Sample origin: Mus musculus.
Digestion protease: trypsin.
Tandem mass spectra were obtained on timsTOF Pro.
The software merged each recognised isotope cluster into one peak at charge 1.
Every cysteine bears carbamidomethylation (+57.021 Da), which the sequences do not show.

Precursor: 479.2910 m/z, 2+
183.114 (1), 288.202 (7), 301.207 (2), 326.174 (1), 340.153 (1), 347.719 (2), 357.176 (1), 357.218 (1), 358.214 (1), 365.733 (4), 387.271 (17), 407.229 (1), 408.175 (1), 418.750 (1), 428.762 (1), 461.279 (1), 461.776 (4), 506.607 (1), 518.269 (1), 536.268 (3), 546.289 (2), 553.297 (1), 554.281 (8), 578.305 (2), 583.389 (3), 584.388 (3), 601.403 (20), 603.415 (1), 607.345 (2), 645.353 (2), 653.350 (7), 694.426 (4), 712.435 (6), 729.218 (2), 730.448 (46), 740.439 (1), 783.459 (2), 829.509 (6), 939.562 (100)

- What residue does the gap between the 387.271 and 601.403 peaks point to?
  The interval measures 214.132 and matches lysine (K) with hydroxyisobutyrylation, residue mass 214.132.

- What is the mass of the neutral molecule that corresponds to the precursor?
  A neutral mass of 956.567 Da follows from (m/z − 1.00728) × 2.

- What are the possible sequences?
  1. QVEK[+86.0368]VLR (0.90)

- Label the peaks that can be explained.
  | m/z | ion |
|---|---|
| 730.448 | y5 |
| 601.403 | y4 |
| 387.271 | y3 |
| 554.281 | b4-NH3 |
| 288.202 | y2 |
| 653.350 | b5-NH3 |
| 829.509 | y6 |
| 712.435 | y5-H2O |
| 583.389 | y4-H2O |
| 301.207 | y4²⁺ |
| 783.459 | b6 |
| 553.297 | b4-H2O |
| 340.153 | b3-NH3 |
| 357.176 | b3 |
| 357.218 | y5-NH3²⁺ |

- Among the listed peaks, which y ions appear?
  y2, y3, y4, y5 and y6.

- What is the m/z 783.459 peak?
  The peak at m/z 783.459 belongs to b6, i.e. the first 6 residues (QVEKVL), charge 1+.

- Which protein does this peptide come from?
  Lon protease homolog, mitochondrial (Lonp1, Q8CGK3), residues 704 to 710.

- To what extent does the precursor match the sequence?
  We calculate m/z 479.2900, so the error is +2.1 ppm.